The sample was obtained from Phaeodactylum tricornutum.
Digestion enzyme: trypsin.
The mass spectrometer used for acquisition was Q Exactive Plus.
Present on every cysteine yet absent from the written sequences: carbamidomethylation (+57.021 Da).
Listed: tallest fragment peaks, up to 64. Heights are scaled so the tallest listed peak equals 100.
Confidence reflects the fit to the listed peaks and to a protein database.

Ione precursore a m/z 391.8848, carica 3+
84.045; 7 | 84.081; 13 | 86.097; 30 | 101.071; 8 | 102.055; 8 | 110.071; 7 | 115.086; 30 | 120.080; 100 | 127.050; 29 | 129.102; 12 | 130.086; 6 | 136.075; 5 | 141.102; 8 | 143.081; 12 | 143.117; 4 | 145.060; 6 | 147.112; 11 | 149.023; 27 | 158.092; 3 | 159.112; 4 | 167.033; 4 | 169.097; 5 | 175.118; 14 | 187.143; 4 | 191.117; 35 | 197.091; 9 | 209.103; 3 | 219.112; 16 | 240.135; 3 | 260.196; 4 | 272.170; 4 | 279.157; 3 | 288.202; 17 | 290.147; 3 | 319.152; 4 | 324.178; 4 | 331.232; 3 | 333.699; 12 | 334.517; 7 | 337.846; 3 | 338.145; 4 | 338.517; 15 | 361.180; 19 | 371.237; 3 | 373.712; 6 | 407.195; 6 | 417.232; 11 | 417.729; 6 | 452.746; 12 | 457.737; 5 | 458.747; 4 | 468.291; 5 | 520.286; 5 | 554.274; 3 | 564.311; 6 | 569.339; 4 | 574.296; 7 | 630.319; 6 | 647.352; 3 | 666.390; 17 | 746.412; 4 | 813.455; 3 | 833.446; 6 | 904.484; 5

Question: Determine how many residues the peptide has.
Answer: Residues: 11.

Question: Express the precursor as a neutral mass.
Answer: 1172.633 Da, calculated as (m/z − 1.00728) × 3.

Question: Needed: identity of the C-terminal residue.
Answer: K, that is, lysine.

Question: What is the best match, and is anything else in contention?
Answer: AAFAFPTHALK
Confidence: very strong, 99%
Other candidates: none

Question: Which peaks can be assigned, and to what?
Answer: 84.081: immonium K-NH3, 86.097: immonium L/I, 110.071: immonium H, 115.086: a2, 120.080: immonium F, 129.102: y1-H2O, 130.086: y1-NH3, 143.081: b2, 147.112: y1, 191.117: internal-AF-CO, 209.103: internal-HA, 219.112: internal-AF, 260.196: y2, 290.147: b3, 331.232: y3, 333.699: y6²⁺, 468.291: y4, 520.286: internal-PTHAL, 569.339: y5, 666.390: y6, 813.455: y7

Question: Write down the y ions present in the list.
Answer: y1, y2, y3, y4, y5, y6 and y7.

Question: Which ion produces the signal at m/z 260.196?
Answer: m/z 260.196, ion y2, the last 2 residues (LK), charge 1+.

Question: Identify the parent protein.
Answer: Uncharacterized protein (PHATRDRAFT_31367, B7GEN5), residues 344 to 354.